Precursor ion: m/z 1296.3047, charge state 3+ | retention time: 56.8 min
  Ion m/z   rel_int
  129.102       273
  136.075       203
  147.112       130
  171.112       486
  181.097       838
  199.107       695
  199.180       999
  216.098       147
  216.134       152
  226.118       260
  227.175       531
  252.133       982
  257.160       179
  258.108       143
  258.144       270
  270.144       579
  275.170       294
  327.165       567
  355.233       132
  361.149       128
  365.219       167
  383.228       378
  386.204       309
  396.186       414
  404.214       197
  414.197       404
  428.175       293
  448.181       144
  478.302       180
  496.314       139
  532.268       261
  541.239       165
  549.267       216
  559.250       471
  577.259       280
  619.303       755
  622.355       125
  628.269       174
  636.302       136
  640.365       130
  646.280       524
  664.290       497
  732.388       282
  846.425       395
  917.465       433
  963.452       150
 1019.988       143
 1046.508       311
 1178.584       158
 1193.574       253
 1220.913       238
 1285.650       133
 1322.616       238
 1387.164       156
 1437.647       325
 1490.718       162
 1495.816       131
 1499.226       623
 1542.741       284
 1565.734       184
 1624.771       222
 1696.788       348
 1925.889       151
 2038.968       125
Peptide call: LLPTAGSYSPQSDTIFGILTQMKDEFEANLSQEQK - confident, 99%
Mods: none; Molecular formula: C171H268N42O59S; Monoisotopic mass: 3885.8983 Da; Precursor mass error: -1.5 ppm; Backbone bonds with an ion: 23 of 34; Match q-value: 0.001; Protein match: Uncharacterized protein (PCOR1329_LOCUS5676, A0ABN9PWI0); Precursor neutral mass: 3885.892 Da
Fragment assignments: 147.112 is y1+ | 275.170 is y2+ | 404.214 is y3+ | 532.268 is y4+ | 619.303 is y5+ | 732.388 is y6+ | 846.425 is y7+ | 917.465 is y8+ | 1046.508 is y9+ | 1193.574 is y10+ | 1322.616 is y11+ | 1437.647 is y12+ | 1565.734 is y13+ | 1696.788 is y14+ | 1925.889 is y16+ | 963.452 is y16++ | 2038.968 is y17+ | 1019.988 is y17++ | 1178.584 is y20++ | 1285.650 is y22++ | 1499.226 is y26++ | 1542.741 is y27++ | 1220.913 is y33+++ | 227.175 is b2+ | 496.314 is b5+ | 640.365 is b7+ | 129.102 is y1-H2O+ | 257.160 is y2-H2O+ | 258.144 is y2-NH3+ | 386.204 is y3-H2O+ | 1490.718 is y26-NH3++ | 478.302 is b5-H2O+ | 622.355 is b7-H2O+ | 199.180 is a2+ | 171.112 is int GI | 181.097 is int PT-H2O | 199.107 is int PT | 216.098 is int QS | 226.118 is int PQ | 252.133 is int PTA-H2O | 258.108 is int QE | 270.144 is int PTA | 327.165 is int PTAG | 383.228 is int LPTA | 414.197 is int PTAGS | 428.175 is int PQSD | 577.259 is int PTAGSY | 136.075 is imm. Y

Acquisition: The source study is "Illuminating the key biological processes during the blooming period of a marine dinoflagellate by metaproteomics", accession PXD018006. Species sampled: Prorocentrum donghaiense. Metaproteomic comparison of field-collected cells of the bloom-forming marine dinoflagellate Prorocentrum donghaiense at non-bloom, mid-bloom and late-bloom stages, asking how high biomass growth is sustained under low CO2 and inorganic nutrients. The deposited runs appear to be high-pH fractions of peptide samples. Sample conditions: material: cells (field phytoplankton); setting: coastal sea, dinoflagellate bloom area; extract: tryptic peptides, high-pH reversed-phase fraction. Proteins were cut into peptides with trypsin. Run on Q Exactive HF, fragmented with HCD.